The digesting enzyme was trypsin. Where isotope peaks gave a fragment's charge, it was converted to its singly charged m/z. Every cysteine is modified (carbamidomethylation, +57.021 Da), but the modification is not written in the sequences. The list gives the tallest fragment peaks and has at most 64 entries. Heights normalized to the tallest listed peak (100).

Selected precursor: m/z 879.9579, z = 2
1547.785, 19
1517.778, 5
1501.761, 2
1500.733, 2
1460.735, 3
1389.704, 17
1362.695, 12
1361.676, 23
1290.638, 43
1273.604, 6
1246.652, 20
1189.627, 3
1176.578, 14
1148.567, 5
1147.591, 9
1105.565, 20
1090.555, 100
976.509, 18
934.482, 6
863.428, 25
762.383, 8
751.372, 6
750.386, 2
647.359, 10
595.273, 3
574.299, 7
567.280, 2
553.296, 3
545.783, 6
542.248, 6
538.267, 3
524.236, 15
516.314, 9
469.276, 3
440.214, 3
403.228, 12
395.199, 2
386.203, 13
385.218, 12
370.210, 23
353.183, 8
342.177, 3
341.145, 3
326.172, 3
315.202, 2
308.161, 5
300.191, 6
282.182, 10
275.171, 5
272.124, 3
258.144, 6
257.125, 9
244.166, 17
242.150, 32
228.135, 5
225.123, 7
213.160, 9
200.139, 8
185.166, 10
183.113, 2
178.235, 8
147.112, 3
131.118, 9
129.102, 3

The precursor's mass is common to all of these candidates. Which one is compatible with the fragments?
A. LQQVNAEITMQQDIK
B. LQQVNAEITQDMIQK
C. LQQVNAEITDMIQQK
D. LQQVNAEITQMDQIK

Best fit: C
Matched b and y ions: 12 for A, 13 for B, 16 for C and 12 for D.

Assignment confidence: high, 99%
Explained peaks:
ion	m/z
y1	147.11
y2	275.17
y3	403.23
y4	516.31
y5	647.36
y6	762.38
y7	863.43
y8	976.51
y9	1105.57
y10	1176.58
y11	1290.64
y12	1389.70
y13	1517.78
b2	242.15
b3	370.21
b4	469.28
y1-18	129.10
y2-17	258.14
y3-18	385.22
y3-17	386.20
y11-17	1273.60
y13-17	1500.73
y13-18^2+	750.39
b2-17	225.12
b3-17	353.18
internal QV-28	200.14
internal QV	228.14
internal QQ	257.13
internal QVN	342.18